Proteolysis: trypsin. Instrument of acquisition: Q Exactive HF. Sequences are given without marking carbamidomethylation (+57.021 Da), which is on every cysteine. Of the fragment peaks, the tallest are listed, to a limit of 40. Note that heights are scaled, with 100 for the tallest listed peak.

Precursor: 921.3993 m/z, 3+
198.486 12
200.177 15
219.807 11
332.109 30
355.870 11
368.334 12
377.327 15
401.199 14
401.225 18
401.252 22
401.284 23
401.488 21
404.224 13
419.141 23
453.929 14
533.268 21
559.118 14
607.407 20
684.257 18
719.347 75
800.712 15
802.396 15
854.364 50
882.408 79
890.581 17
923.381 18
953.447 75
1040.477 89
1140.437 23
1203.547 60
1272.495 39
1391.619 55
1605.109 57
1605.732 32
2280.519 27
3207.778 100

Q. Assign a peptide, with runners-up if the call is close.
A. HTDNDTGLSSEDVSTYSAYWEQTR
How sure: 99%
Lower-ranked matches: nothing close

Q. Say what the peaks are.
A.
404.224	y3 +QTR
533.268	y4 +E
719.347	y5 +W
882.408	y6 +Y
953.447	y7 +A
1040.477	y8 +S
1203.547	y9 +Y
1391.619	y11 +ST
684.257	b6
854.364	b8 +GL
1272.495	b12
923.381	b9-H2O
1140.437	b11-NH3
332.109	int. SED
419.141	int. SSED

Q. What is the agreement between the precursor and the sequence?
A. Referenced to the computed m/z of 921.3986, the error is +0.8 ppm.

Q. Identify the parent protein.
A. Pyruvate carboxylase (A0A3Q0KND4), residues 828 to 851 (not unique: other genes encoding it, 1).

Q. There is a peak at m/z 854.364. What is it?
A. m/z 854.364 is b8: the first 8 residues (HTDNDTGL), charge 1+.

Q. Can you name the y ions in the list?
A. y3, y4, y5, y6, y7, y8, y9 and y11.